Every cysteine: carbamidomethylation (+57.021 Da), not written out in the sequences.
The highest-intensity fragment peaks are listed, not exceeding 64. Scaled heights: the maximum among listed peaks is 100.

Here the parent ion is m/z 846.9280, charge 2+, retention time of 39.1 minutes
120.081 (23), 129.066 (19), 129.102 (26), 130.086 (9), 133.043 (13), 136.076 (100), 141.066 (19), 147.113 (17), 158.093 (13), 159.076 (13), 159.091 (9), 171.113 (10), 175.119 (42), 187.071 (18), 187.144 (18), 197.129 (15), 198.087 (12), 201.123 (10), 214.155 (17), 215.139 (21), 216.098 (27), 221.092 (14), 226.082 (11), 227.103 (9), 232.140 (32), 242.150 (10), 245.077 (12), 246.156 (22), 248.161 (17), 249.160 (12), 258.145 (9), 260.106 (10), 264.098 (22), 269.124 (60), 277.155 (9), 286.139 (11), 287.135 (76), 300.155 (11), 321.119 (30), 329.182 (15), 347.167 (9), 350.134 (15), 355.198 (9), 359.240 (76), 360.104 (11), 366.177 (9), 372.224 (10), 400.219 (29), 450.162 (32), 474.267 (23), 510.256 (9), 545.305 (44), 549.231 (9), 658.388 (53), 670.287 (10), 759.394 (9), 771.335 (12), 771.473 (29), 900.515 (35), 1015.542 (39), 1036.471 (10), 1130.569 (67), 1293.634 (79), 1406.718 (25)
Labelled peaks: 175.12 is y1 +R | 246.16 is y2 +A | 359.24 is y3 +I | 474.27 is y4 +D | 545.31 is y5 +A | 658.39 is y6 +I | 771.47 is y7 +I | 900.52 is y8 +E | 1015.54 is y9 +D | 1130.57 is y10 +D | 1293.63 is y11 +Y | 1406.72 is y12 +L | 159.08 is b2 +AS | 287.14 is b3 +Q | 400.22 is b4 +L | 158.09 is y1-NH3 | 141.07 is b2-H2O | 269.12 is b3-H2O | 372.22 is a4 | 187.07 is internal AD | 198.09 is internal SQ-H2O | 214.16 is internal QL-CO | 216.10 is internal SQ | 242.15 is internal QL | 245.08 is internal DE | 249.16 is internal LY-CO | 277.16 is internal LY | 300.16 is internal IAD | 329.18 is internal SQL | 360.10 is internal DDE | 136.08 is immonium Y
Candidate peptides:
1. ASQLYDDEIIADIAR [0.99]
Mods: none
Elemental formula: C73H117N19O27
Precursor error: +2.8 ppm
Matched intensity: 67%
Cleavages seen: 13 of 14
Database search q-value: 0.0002
Stretches of unproven order: A1-S2

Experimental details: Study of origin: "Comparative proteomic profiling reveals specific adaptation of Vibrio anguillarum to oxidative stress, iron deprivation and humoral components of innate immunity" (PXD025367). Material from Vibrio anguillarum was analysed. The protein sample was treated with trypsin for digestion. Fragment spectra were generated by HCD and measured on Q Exactive.